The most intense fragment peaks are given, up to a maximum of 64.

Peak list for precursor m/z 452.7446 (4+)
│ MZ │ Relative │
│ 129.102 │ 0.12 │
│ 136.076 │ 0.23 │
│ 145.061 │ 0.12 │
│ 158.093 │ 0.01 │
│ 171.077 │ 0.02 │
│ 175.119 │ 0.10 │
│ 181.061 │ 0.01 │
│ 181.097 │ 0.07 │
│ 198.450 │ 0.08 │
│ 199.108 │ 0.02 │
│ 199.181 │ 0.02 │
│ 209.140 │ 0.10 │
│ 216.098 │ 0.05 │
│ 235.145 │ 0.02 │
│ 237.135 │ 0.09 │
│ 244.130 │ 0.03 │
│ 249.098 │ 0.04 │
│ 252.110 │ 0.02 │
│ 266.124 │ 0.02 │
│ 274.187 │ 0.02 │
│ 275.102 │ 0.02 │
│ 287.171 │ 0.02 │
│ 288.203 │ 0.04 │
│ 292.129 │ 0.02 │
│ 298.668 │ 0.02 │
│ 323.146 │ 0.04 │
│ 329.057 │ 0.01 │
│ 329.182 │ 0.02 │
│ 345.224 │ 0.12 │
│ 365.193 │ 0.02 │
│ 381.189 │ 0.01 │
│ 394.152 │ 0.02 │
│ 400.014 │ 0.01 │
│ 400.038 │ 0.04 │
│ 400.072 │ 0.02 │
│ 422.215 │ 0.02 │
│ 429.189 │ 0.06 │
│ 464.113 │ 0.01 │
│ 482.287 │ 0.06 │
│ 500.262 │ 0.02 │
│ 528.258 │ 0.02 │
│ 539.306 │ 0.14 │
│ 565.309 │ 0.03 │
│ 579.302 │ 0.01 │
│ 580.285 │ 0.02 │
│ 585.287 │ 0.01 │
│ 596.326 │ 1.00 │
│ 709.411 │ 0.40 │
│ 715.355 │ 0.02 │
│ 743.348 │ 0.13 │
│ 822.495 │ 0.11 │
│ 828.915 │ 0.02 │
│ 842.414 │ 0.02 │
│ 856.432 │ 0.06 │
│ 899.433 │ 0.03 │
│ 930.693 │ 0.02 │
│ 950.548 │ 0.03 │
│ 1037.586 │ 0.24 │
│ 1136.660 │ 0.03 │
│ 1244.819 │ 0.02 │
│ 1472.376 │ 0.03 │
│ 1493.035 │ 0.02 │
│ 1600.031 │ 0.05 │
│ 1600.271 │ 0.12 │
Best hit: SGVYQHVSGALLGGHAVR, probability 99%
Elemental formula: C79H126N26O23; Calculated monoisotopic mass: 1806.9489 Da; Precursor error: +0.2 ppm; Share of listed intensity explained: 72%; Bonds covered: 13 of 17; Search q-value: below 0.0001; From protein: Cathepsin B-like cysteine proteinase (cb2, Q95PM1); Taxon: Schistosoma mansoni; Order not fixed by the main ion series: S1-G2, Y4-H6, G9-A10
Assignments: 136.08 -> imm Y; 145.06 -> b2; 158.09 -> y1-NH3; 175.12 -> y1; 209.14 -> internal HV-CO; 216.10 -> internal SGA; 237.14 -> internal HV; 244.13 -> b3; 252.11 -> internal GGH; 266.12 -> internal QH; 274.19 -> y2; 292.13 -> internal YQ; 298.67 -> y6^2+; 323.15 -> internal GGHA; 329.18 -> internal SGAL; 345.22 -> y3; 365.19 -> internal QHV; 381.19 -> internal HVSG; 429.19 -> internal YQH; 482.29 -> y4; 528.26 -> internal VYQH; 539.31 -> y5; 579.30 -> y6-NH3; 596.33 -> y6; 709.41 -> y7; 822.50 -> y8; 950.55 -> y10; 1037.59 -> y11; 1136.66 -> y12

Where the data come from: The sample was prepared from Schistosoma mansoni. The study maps the proteins of the esophagus and gut of adult Schistosoma mansoni to find vaccine candidates targeted by protective immunity. Dissected esophageal fragments and male heads were compared by shotgun proteomics with the posterior third of the male body, used as a reference proteome for relative quantification. Sample details: material: esophageal fragment; time: adult, 45 days after mouse infection. Proteins were subjected to digestion with trypsin.